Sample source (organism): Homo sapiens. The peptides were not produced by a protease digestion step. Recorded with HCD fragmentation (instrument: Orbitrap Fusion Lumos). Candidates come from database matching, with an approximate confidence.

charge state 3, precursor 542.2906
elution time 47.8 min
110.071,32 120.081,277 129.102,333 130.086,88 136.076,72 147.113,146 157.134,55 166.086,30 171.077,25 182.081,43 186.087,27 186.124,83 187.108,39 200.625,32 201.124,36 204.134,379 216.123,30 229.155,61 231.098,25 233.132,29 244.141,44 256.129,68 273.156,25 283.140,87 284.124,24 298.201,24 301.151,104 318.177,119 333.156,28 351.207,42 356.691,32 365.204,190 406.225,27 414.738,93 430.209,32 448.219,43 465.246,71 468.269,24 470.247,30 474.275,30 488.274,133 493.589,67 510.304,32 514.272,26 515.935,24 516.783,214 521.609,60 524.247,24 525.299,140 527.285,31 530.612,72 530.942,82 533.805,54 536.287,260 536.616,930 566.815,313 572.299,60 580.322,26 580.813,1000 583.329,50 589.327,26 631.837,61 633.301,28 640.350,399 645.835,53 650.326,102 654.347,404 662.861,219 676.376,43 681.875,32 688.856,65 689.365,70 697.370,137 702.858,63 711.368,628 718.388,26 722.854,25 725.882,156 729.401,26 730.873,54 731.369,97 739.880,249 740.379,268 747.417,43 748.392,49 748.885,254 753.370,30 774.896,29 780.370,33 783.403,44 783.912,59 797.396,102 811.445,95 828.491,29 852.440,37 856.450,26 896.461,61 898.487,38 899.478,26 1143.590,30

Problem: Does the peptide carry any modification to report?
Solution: No, there is none to report.

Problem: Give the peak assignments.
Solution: 580.813: b10(2+) | 536.616: p-NH3(3+) | 711.368: b12(2+) | 654.347: b11(2+) | 204.134: y2 | 129.102: y1-H2O | 120.081: imm(F) | 740.379: b13(2+) M+1 | 536.287: p-H2O(3+) | 739.880: b13(2+) | 516.783: b9(2+) | 365.204: b6(2+) | 725.882: y13-H2O(2+) | 147.113: y1 | 488.274: b8(2+) | 318.177: y3 | 301.151: y3-NH3 | 650.326: y6 | 797.396: y7 | 731.369: b13-NH3(2+) | 811.445: b7-NH3 | 414.738: b7(2+) | 130.086: y1-NH3 | 186.124: y2-H2O | 465.246: y4 | 702.858: b12-NH3(2+) | 896.461: y8 | 572.299: b10-NH3(2+) | 730.873: b13-H2O(2+) | 645.835: b11-NH3(2+) | 583.329: b5-NH3 | 244.141: b2 | 448.219: y4-NH3 | 187.108: y2-NH3 | 201.124: SI internal | 780.370: y7-NH3 | 200.625: b3(2+) | 356.691: b6-NH3(2+) | 1143.590: b10-NH3 | 470.247: b4-NH3 | 333.156: FGQ internal | 633.301: y6-NH3 | 186.087: GQ internal | 406.225: b7-NH3(2+) | 729.401: b6

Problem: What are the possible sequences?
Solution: RSRSIEVFGQFNGK
Assignment confidence: high
Runners-up: none

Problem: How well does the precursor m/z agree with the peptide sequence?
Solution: Calculated m/z 542.2900 implies an error of +1.1 ppm.